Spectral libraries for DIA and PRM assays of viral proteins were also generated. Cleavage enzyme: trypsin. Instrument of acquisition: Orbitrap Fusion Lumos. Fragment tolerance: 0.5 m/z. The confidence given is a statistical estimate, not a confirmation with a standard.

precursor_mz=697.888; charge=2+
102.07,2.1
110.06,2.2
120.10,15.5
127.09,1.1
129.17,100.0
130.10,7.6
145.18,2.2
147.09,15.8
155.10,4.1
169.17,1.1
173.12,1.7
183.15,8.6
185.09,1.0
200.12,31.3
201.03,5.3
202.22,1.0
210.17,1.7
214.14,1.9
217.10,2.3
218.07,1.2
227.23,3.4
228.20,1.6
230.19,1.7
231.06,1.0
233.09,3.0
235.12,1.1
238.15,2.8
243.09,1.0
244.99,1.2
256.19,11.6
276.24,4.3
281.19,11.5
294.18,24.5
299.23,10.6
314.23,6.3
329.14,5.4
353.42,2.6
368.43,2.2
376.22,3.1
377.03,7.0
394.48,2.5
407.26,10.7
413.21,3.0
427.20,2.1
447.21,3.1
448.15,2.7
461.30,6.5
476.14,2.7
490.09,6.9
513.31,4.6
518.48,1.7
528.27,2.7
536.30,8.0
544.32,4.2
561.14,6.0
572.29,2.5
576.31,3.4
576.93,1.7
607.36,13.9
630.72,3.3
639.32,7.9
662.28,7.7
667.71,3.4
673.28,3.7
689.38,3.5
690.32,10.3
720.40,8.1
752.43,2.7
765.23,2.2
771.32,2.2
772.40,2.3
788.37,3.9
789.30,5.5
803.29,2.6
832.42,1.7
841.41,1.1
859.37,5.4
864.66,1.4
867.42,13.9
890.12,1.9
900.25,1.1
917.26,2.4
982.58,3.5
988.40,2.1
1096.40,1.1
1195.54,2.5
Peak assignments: 147.09 = y1 +K, 294.18 = y2 +F, 407.26 = y3 +I, 536.30 = y4 +E, 607.36 = y5 +A, 720.40 = y6 +L, 867.42 = y7 +F, 982.58 = y8 +D, 1195.54 = y10 +VN, 200.12 = b2 +AK, 299.23 = b3 +V, 413.21 = b4 +N, 528.27 = b5 +D, 788.37 = b7 +FL, 859.37 = b8 +A, 988.40 = b9 +E, 129.17 = y1-H2O, 276.24 = y2-H2O, 183.15 = b2-NH3, 281.19 = b3-H2O, 771.32 = b7-NH3, 841.41 = b8-H2O, 120.10 = imm. F
Sequence: AKVNDFLAEIFK
Confidence: firm
Runners-up: none found
PTMs: none | Chemical formula: C66H103N15O18 | Backbone bonds with an ion: 10 of 11 | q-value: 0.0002 | Measured neutral mass: 1393.761 Da | Order not fixed by the main ion series: A1-K2